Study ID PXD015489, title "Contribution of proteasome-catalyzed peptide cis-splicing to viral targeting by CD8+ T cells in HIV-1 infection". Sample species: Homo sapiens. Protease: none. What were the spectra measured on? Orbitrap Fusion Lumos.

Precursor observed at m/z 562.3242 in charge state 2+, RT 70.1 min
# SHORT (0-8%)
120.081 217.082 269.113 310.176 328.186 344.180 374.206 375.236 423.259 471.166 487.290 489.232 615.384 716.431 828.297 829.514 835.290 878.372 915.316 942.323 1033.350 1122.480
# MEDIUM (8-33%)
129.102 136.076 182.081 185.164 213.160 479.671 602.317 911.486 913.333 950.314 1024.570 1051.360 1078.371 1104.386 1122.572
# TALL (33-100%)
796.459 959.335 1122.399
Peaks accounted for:
ion	m/z
y1 +Y	182.081
y2 +K	310.176
y3 +L	423.259
y6 +PYL	796.459
y7 +D	911.486
y8 +L	1024.570
b2 +VL	213.160
b3 +D	328.186
a2	185.164
internal PYL	374.206
internal PYLL	487.290
internal LDPY	489.232
internal PYLLK	615.384
imm. Y	136.076
Putative peptide: VLDPYLLKY
Certainty: 99%
PTMs: none
Chemical formula: C56H86N10O14
Calculated mass: 1122.6325 Da
Precursor mass error: +1.2 ppm
Bonds covered: 6 of 8
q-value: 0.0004
From protein: Small ribosomal subunit protein uS17m (MRPS17, Q9Y2R5)